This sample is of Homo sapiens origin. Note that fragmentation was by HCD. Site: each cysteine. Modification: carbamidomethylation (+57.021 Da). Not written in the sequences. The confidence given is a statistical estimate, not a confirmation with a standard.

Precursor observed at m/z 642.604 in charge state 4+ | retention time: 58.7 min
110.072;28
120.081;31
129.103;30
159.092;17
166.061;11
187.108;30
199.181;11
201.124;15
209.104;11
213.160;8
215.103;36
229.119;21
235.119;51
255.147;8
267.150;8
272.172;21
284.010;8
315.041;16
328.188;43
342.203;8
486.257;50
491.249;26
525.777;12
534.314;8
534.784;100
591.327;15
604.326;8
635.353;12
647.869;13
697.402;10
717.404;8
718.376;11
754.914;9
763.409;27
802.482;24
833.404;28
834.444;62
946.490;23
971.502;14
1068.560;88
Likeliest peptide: AKEEFLDLLDVLLPHAQTYVPR
Probability: 99%
Close rivals: n/a
Formula: C119H187N29O34
Explained intensity: 82%
Bonds covered: 13 of 21
From protein: U6 snRNA phosphodiesterase 1 (USB1, Q9BQ65)
Species: Homo sapiens
Observed mass: 2566.387 Da
Residues whose order the peaks leave open: A1-L6, T18-V20, P21-R22
Explained peaks:
110.072;28 [imm H]
120.081;31 [imm F]
129.103;30 [?]
159.092;17 [?]
166.061;11 [?]
187.108;30 [DV-28 internal]
199.181;11 [?]
201.124;15 [LD-28 internal]
209.104;11 [HA internal]
213.160;8 [VL internal]
215.103;36 [DV internal]
229.119;21 [LD internal]
235.119;51 [PH internal]
255.147;8 [y(2)-17]
267.150;8 [?]
272.172;21 [y(2)]
284.010;8 [?]
315.041;16 [?]
328.188;43 [LDV internal]
342.203;8 [LDL internal]
486.257;50 [y(8)^2]
491.249;26 [?]
525.777;12 [y(9)-18^2]
534.314;8 [?]
534.784;100 [y(9)^2]
591.327;15 [y(10)^2]
604.326;8 [?]
635.353;12 [y(5)]
647.869;13 [y(11)^2]
697.402;10 [y(12)^2]
717.404;8 [?]
718.376;11 [b(6)]
754.914;9 [y(13)^2]
763.409;27 [y(6)]
802.482;24 [?]
833.404;28 [b(7)]
834.444;62 [y(7)]
946.490;23 [b(8)]
971.502;14 [y(8)]
1068.560;88 [y(9)]